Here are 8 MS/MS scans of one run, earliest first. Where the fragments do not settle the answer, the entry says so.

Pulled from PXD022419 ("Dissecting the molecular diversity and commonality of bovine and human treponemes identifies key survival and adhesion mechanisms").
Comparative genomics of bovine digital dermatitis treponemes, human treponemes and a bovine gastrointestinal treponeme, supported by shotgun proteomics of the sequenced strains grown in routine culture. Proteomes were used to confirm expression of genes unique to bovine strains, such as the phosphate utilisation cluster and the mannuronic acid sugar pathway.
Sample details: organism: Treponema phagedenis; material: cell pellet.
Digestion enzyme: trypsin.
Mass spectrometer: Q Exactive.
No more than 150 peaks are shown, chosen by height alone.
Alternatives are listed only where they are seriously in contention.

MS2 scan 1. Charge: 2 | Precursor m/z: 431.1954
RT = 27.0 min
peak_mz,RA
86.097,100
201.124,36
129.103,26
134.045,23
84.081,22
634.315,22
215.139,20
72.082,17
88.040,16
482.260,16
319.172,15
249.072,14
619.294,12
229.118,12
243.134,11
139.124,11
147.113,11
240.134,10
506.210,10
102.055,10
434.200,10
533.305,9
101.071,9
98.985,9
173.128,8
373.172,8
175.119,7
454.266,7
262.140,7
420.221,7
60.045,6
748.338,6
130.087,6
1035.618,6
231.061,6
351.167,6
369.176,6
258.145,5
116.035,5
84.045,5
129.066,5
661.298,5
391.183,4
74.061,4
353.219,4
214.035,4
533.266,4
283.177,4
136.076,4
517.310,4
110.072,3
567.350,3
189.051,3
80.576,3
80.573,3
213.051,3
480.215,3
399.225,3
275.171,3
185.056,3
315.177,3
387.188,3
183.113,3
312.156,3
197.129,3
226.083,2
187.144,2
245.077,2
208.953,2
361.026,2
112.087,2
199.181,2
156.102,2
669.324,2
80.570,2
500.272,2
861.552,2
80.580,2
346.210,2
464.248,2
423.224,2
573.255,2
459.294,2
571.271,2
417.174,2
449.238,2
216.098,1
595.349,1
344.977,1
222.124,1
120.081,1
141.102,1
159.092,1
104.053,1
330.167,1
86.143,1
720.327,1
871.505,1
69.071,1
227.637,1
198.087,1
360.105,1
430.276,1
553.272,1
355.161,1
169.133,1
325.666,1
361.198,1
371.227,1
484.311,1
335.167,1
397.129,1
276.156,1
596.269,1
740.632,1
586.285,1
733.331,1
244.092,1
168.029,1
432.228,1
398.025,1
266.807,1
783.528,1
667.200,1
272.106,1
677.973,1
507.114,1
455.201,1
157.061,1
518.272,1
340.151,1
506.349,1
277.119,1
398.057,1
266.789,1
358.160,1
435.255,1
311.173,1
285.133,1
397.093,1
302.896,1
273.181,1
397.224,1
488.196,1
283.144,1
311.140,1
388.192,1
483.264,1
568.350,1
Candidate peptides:
- GAM[Oxidation]YFEK | 90%
Monoisotopic mass: 860.3738 Da
Mass error: +2.8 ppm
Protein: Tetratricopeptide repeat protein (FUT82_09805, A0A0B7GSI5)
Order not fixed by the main ion series: G1-A2
Marked peaks:
129.103 y1-H2O
84.081 K-NH3 immonium
147.113 y1
102.055 E immonium
101.071 a2
130.087 y1-NH3
258.145 y2-H2O
84.045 E-H2O immonium
129.066 b2
136.076 Y immonium
669.324 y5-CH4SO
423.224 y3
120.081 F immonium
104.053 M immonium
276.156 y2
586.285 y4
733.331 y5
358.160 y5-H2O++
285.133 y4-NH3++
Probable second peptide in the scan: DITVDGSR (2+), giving y1 175.119, b2 229.118, y3 319.172, b3 330.167, y4 434.200, y5 533.266, y6 634.315

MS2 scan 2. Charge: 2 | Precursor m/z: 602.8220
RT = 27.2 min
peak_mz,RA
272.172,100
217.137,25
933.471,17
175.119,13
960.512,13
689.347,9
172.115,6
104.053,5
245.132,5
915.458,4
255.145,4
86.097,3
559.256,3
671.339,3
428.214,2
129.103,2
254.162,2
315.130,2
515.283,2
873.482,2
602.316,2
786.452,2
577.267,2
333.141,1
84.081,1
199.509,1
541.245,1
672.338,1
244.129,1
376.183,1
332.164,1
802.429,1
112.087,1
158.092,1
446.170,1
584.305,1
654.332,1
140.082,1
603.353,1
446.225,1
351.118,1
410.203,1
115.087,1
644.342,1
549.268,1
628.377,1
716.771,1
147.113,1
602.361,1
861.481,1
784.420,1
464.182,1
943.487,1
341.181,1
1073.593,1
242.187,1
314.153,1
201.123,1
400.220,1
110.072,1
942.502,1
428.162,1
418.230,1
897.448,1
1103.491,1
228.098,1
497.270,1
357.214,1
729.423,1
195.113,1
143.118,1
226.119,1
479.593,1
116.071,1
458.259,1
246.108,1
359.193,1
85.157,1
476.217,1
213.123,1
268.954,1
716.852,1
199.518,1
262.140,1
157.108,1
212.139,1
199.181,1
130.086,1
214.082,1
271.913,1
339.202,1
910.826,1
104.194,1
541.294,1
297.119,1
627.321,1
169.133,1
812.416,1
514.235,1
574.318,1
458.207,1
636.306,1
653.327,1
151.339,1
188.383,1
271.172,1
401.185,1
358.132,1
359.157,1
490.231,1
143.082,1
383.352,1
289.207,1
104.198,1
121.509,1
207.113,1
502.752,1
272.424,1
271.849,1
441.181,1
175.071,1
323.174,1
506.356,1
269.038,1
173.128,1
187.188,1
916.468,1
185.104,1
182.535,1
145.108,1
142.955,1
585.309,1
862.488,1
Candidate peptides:
- MISSGTIKDPR | 99%
Monoisotopic mass: 1203.6282 Da
Mass error: +1.1 ppm
Protein: Ribosome-binding factor A (rbfA, A0A0B7H1K7)
Order not fixed by the main ion series: I7-D9
Marked peaks:
272.172 y2
217.137 a2
933.471 b9
175.119 y1
960.512 y9
104.053 M immonium
245.132 b2
915.458 b9-H2O
255.145 y2-NH3
86.097 L/I immonium
559.256 b6-H2O
254.162 y2-H2O
873.482 y8
786.452 y7
577.267 b6
333.141 SSGT internal
84.081 K-NH3 immonium
244.129 KD internal
332.164 b3
112.087 R-NH3 immonium
158.092 y1-NH3
549.268 a6
628.377 y5
943.487 y9-NH3
341.181 KDP internal
1073.593 y10
242.187 IK internal
314.153 b3-H2O
201.123 IS internal
942.502 y9-H2O
228.098 SGT-H2O internal
357.214 IKD internal
729.423 y6
458.259 TIKD internal
246.108 SGT internal
359.193 SGTI internal
476.217 b5
157.108 y1-H2O
458.207 b5-H2O
401.185 b4-H2O
175.071 SS internal
173.128 IS-CO internal
916.468 b9-H2O iso1

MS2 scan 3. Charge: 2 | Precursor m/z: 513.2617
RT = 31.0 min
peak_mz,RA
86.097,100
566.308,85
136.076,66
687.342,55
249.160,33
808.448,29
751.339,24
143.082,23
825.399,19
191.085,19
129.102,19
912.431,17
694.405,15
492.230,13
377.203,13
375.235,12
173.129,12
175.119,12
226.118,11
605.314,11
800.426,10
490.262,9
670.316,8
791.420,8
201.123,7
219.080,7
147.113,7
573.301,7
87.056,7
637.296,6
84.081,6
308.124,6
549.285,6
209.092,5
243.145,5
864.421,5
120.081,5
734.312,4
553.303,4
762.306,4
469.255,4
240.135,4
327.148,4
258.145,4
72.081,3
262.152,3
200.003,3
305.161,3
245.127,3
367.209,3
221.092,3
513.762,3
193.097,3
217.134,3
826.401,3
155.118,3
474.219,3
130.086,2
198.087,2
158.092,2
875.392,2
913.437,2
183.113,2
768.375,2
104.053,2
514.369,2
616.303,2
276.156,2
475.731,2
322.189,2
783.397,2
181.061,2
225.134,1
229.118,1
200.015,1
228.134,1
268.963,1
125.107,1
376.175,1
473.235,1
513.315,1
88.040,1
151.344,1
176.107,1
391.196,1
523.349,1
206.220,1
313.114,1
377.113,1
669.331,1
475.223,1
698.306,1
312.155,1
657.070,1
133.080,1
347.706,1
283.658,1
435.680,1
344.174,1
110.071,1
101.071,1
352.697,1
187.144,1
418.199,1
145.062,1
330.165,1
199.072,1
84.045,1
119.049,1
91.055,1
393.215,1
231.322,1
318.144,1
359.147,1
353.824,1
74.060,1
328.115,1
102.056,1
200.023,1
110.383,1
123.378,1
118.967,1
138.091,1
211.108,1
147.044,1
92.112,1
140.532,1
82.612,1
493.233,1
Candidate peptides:
- LSGYIDTEK | 99%
Monoisotopic mass: 1024.5077 Da
Mass error: +1.1 ppm
Protein: Lon protease (lon, A0A0B7GSF2)
Order not fixed by the main ion series: none
Marked peaks:
86.097 L/I immonium
136.076 Y immonium
825.399 y7
129.102 y1-H2O
912.431 y8
492.230 y4
377.203 y3
173.129 a2
605.314 y5
201.123 b2
147.113 y1
84.081 K-NH3 immonium
308.124 SGY internal
240.135 b3-H2O
258.145 b3
826.401 y7 iso1
474.219 y4-H2O
130.086 y1-NH3
913.437 y8 iso1
183.113 b2-H2O
768.375 y6
276.156 y2
88.040 D immonium
475.223 y4-H2O iso1
312.155 IDT-H2O internal
330.165 IDT internal
84.045 E-H2O immonium
74.060 T immonium
102.056 E immonium
493.233 YIDT internal

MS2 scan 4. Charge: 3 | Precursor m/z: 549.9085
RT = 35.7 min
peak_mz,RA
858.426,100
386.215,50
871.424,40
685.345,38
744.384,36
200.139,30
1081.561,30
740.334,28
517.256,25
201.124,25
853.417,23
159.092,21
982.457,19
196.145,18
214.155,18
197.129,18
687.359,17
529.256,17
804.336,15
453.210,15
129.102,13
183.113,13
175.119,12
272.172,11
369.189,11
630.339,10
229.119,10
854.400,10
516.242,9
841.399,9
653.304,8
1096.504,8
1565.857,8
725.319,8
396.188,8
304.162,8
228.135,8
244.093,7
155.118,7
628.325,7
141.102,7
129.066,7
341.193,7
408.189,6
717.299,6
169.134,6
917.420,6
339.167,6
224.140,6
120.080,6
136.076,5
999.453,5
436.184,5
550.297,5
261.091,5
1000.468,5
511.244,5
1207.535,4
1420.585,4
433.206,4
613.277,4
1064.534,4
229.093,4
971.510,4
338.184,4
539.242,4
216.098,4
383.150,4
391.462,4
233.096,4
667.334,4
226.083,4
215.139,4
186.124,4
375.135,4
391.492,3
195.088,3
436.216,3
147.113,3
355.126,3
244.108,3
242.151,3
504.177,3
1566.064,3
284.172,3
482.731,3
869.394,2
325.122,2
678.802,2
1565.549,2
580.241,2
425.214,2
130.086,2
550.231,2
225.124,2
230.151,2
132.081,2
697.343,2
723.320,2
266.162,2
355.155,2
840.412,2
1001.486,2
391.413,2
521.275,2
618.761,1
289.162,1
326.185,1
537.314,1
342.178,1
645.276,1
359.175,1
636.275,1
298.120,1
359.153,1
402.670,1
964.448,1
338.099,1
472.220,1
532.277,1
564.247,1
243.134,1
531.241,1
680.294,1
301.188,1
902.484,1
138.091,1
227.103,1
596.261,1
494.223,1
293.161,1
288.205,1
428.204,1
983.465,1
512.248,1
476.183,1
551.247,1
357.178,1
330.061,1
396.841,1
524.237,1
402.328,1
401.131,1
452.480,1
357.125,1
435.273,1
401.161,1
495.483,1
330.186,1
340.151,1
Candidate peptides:
- NLMENELSHM[Oxidation]EER | 90%
Monoisotopic mass: 1646.7029 Da
Mass error: +0.5 ppm
Protein: Motility protein A (motA, Q56331)
Order not fixed by the main ion series: N1-L2, E4-E6
Marked peaks:
200.139 a2
740.334 y6-CH4SO
853.417 y7-CH4SO
982.457 y8-CH4SO
804.336 y6
175.119 y1
516.242 y4-CH4SO
653.304 y5-CH4SO
1096.504 y9-CH4SO
304.162 y2
228.135 b2
717.299 y5
917.420 y7
1420.585 y11
433.206 y3
613.277 y10-CH4SO++
580.241 y4
645.276 y10++
359.175 b3
636.275 y10-H2O++
359.153 y5++
402.670 y6++
983.465 y8-CH4SO iso1
Probable second peptide in the scan: VEWGVGMGHK (2+), giving y1 147.113, b2 229.119, y2 284.172, y3 341.193, b4 472.220, y5 529.256, y6 628.325, y7 685.345, y8 871.424, y9 1000.468

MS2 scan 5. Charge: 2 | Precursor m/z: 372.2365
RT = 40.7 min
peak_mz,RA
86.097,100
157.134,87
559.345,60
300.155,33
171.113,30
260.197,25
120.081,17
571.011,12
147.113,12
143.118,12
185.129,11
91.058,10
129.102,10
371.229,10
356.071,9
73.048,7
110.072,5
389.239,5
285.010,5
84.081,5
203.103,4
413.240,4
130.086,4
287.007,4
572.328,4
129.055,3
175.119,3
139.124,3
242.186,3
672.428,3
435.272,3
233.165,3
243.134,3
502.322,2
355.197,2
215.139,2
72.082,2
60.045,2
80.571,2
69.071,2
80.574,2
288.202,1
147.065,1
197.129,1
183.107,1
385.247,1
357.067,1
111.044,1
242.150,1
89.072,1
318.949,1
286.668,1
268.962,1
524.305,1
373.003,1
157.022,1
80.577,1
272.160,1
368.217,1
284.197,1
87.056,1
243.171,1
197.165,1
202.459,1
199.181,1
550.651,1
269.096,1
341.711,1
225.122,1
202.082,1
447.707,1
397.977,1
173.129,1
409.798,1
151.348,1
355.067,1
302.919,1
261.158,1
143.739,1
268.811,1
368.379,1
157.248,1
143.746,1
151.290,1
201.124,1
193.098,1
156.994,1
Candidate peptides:
- AIGLELK | 99%
Monoisotopic mass: 742.4589 Da
Mass error: -0.6 ppm
Protein: glutamate formimidoyltransferase (ftcD, A0A0B7GVZ6)
Order not fixed by the main ion series: none
Marked peaks:
86.097 L/I immonium
157.134 a2
559.345 y5
300.155 GLE internal
171.113 IG internal
260.197 y2
147.113 y1
143.118 IG-CO internal
185.129 b2
129.102 y1-H2O
371.229 y3-H2O
389.239 y3
84.081 K-NH3 immonium
413.240 IGLE internal
130.086 y1-NH3
242.186 y2-H2O
672.428 y6
243.134 LE internal
502.322 y4
215.139 LE-CO internal
242.150 b3
284.197 IGL internal
243.171 y2-NH3
225.122 LE-H2O internal

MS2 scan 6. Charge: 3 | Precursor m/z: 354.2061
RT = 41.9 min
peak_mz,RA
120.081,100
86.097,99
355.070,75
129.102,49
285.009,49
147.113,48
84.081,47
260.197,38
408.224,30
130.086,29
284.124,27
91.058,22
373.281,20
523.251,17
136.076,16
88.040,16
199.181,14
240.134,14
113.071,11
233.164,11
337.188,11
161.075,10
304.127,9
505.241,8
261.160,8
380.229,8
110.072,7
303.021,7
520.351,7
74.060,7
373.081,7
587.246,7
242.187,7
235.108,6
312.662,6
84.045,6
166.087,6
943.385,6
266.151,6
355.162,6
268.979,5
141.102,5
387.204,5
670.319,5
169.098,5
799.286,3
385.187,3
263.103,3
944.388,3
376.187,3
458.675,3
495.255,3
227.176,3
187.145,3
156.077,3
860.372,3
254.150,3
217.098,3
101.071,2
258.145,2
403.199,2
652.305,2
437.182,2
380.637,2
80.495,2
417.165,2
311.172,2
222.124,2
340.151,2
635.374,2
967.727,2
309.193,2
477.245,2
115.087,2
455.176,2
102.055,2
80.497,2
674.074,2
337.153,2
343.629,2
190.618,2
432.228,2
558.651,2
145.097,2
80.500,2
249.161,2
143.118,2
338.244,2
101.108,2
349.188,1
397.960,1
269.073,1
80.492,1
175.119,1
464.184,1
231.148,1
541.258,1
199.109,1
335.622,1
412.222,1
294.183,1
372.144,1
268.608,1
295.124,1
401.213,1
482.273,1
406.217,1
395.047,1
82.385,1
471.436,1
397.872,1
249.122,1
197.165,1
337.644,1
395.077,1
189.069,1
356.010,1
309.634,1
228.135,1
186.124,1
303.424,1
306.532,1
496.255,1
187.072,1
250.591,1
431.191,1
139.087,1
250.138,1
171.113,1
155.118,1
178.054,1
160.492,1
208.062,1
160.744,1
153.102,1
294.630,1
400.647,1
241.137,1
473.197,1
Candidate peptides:
- EKPADFLLK | 99%
Monoisotopic mass: 1059.5964 Da
Mass error: +0.0 ppm
Protein: bis(5'-nucleosyl)-tetraphosphatase (symmetrical) (FUT82_07495, A0A0B7GVB8)
Order not fixed by the main ion series: E1-K2, P3-A4
Marked peaks:
120.081 F immonium
86.097 L/I immonium
129.102 y1-H2O
147.113 y1
84.081 K-NH3 immonium
260.197 y2
408.224 b4-H2O
130.086 y1-NH3
284.124 PAD internal
373.281 y3
523.251 b5-H2O
88.040 D immonium
199.181 LL-CO internal
240.134 b2-H2O
233.164 FL-CO internal
337.188 b3-H2O
261.160 FL internal
520.351 y4
74.060 y1++
242.187 y2-H2O
235.108 DF-CO internal
84.045 E-H2O immonium
670.319 b6-H2O
169.098 b3-H2O++
263.103 DF internal
376.187 DFL internal
227.176 LL internal
187.145 y3++
258.145 b2
635.374 y5
102.055 a1
101.108 K immonium
541.258 b5
412.222 KPAD internal
401.213 b7++
187.072 AD internal
431.191 PADF internal
241.137 b2-H2O iso1

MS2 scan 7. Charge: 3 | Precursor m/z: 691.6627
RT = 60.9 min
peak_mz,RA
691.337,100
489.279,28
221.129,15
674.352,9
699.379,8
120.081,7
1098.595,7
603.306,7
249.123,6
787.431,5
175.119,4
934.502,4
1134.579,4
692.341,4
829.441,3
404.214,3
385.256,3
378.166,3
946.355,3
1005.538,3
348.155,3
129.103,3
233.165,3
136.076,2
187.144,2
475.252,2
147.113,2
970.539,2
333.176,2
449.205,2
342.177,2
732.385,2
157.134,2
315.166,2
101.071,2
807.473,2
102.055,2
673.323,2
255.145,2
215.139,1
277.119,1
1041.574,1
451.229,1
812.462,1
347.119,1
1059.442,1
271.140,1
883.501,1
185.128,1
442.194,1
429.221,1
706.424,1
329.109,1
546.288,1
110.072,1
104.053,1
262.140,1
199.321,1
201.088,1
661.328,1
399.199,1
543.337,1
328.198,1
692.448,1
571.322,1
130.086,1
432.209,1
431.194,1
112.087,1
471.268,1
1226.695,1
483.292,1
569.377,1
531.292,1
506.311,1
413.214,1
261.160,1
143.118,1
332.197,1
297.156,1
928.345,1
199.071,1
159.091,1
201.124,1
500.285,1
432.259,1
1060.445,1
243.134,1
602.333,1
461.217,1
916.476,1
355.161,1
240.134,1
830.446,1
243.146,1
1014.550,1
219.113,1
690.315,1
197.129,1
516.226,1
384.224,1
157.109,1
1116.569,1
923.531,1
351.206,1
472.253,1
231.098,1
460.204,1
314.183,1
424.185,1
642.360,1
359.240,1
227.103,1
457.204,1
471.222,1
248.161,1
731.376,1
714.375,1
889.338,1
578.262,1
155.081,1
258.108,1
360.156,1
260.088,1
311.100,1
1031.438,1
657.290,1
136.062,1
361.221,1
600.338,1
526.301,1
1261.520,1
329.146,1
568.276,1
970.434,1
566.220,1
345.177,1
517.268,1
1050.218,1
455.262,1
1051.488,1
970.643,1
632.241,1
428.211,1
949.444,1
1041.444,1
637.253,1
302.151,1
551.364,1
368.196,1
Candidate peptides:
- EWMHASM[Oxidation]GIMALGAADIPR | 55%
- EWM[Oxidation]HASMGIMALGAADIPR | 35%
The fragments leave the site open.
Marked peaks (best match):
699.379 y7
175.119 y1
385.256 y3
946.355 b8
102.055 a1
255.145 y2-NH3
812.462 y8
1059.442 b9
883.501 y9
110.072 H immonium
104.053 M immonium
571.322 y5
112.087 R-NH3 immonium
928.345 b8-H2O
159.091 W immonium
500.285 y4
1060.445 b9 iso1
1014.550 y10
157.109 y1-H2O
642.360 y6
889.338 b7
1031.438 a9
1261.520 b11
566.220 b4-H2O
637.253 b5-H2O
Probable second peptide in the scan: TFEAFLAGAAAADK (2+), giving y1 147.113, b2 249.123, y2 262.140, y3 333.176, b3 378.166, y4 404.214, b4 449.205, y5 475.252, y6 546.288, y7 603.306, y8 674.352, y9 787.431, y10 934.502, y11 1005.538, y12 1134.579

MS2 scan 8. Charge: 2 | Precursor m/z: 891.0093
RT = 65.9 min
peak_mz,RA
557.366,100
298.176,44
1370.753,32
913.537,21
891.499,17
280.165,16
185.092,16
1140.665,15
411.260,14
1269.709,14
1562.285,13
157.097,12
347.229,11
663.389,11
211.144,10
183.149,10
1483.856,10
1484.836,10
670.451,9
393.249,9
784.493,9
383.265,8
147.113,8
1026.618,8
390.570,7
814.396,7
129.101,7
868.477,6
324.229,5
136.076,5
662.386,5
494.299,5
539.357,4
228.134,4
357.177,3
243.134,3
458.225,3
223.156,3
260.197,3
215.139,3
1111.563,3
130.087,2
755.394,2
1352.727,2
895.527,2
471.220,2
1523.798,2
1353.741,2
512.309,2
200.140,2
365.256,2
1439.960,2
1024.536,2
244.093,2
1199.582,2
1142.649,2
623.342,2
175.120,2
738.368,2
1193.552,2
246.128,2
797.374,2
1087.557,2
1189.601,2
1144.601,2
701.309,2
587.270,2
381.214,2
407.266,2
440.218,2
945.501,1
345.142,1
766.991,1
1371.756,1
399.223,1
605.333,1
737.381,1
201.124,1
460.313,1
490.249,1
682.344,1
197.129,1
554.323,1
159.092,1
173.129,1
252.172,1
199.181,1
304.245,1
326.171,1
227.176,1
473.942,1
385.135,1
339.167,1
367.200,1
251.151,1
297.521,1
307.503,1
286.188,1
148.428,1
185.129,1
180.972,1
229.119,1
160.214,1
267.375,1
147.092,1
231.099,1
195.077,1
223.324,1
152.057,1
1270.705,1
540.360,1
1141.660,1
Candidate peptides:
- SPILTENIENIPLSIK | 99%
Monoisotopic mass: 1779.9982 Da
Mass error: +3.3 ppm
Protein: Sporulation and cell division repeat protein (FUT82_16895, A0A0B7GXV9)
Order not fixed by the main ion series: S1-P2
Marked peaks:
557.366 y5
298.176 b3
1370.753 y12
913.537 y8
280.165 b3-H2O
185.092 b2
1140.665 y10
411.260 b4
1269.709 y11
157.097 a2
347.229 y3
211.144 PI internal
183.149 PI-CO internal
670.451 y6
393.249 b4-H2O
784.493 y7
383.265 a4
147.113 y1
1026.618 y9
129.101 y1-H2O
868.477 b8
324.229 PIL internal
494.299 b5-H2O
539.357 y5-H2O
228.134 NI internal
357.177 ENI internal
243.134 IE internal
458.225 LTEN internal
260.197 y2
215.139 LT internal
1111.563 b10
130.087 y1-NH3
755.394 b7
895.527 y8-H2O
471.220 NIEN internal
512.309 b5
200.140 NI-CO internal
244.093 EN internal
623.342 b6-H2O
738.368 b7-NH3
345.142 TEN internal
1371.756 y12 iso1
737.381 b7-H2O
201.124 LS internal
460.313 y4
197.129 LT-H2O internal
554.323 PILTE internal
173.129 LS-CO internal
199.181 IL-CO internal
227.176 IL internal
339.167 ENI-H2O internal
231.099 TE internal
1270.705 y11 iso1
540.360 y5-H2O iso1
1141.660 y10 iso1